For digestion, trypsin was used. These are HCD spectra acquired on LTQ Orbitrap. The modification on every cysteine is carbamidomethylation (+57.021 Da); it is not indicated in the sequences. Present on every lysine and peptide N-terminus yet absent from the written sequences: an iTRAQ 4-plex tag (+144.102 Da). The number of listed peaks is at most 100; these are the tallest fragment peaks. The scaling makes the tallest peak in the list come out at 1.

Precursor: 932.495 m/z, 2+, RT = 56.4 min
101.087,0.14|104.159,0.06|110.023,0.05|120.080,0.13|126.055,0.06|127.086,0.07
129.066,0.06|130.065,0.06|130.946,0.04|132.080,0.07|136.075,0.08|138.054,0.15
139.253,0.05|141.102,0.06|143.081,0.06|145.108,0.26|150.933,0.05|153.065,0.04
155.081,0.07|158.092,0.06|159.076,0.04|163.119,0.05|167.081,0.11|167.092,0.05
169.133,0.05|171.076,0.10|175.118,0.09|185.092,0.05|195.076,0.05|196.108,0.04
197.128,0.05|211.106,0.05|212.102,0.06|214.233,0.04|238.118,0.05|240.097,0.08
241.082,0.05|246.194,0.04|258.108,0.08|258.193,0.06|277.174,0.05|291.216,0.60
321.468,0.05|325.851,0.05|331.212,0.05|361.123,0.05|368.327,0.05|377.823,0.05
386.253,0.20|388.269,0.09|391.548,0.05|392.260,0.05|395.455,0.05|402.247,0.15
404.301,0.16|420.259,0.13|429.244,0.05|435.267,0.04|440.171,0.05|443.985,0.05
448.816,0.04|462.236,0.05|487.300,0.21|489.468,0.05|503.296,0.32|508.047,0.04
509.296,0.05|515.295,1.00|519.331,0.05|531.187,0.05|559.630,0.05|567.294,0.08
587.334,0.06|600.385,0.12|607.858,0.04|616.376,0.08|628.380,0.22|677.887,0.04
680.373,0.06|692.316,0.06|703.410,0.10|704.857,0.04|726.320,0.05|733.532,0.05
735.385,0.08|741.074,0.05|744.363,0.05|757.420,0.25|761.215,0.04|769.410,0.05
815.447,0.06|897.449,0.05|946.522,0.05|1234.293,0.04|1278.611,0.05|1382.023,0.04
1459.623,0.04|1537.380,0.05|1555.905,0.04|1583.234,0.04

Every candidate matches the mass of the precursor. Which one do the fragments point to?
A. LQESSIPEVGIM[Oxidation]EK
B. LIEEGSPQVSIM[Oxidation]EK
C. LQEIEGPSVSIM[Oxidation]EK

The answer is LQEIEGPSVSIM[Oxidation]EK, option C. Match counts for b and y ions: 7 for A, 5 for B and 9 for C.

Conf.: 99%
Peak labels:
* 291.216 = y1
* 420.259 = y2
* 567.294 = y3
* 680.373 = y4
* 258.193 = b1
* 386.253 = b2
* 515.295 = b3
* 628.380 = b4
* 757.420 = b5
* 402.247 = y2-18
* 503.296 = y3-64
* 616.376 = y4-64
* 703.410 = y5-64
* 487.300 = a3
* 600.385 = a4
* 145.108 = whole tag